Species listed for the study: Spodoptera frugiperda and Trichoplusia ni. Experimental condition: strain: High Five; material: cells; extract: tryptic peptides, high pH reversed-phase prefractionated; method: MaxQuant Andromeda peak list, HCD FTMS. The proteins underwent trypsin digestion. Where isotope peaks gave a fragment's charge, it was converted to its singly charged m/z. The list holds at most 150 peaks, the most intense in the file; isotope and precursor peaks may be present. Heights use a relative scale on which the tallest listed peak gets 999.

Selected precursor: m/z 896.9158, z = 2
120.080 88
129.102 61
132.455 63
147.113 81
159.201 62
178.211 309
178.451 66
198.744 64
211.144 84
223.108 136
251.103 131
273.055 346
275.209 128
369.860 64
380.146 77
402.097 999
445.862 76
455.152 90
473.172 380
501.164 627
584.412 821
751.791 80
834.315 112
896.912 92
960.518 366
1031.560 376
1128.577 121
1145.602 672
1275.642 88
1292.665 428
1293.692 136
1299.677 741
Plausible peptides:
1. C(pyrocam)EEVFNAC(cam)TDPLVKK (75%)
Matched peaks:
mz,ion
147.113,y1 +K
275.209,y2 +K
584.412,y5 +PLV
960.518,y8 +C(cam)TD
1031.560,y9 +A
1145.602,y10 +N
1292.665,y11 +F
273.055,b2 +C(pyrocam)E
402.097,b3 +E
501.164,b4 +V
129.102,y1-H2O
1128.577,y10-NH3
1275.642,y11-NH3
473.172,a4
896.912,p++
211.144,int. PL
120.080,F immonium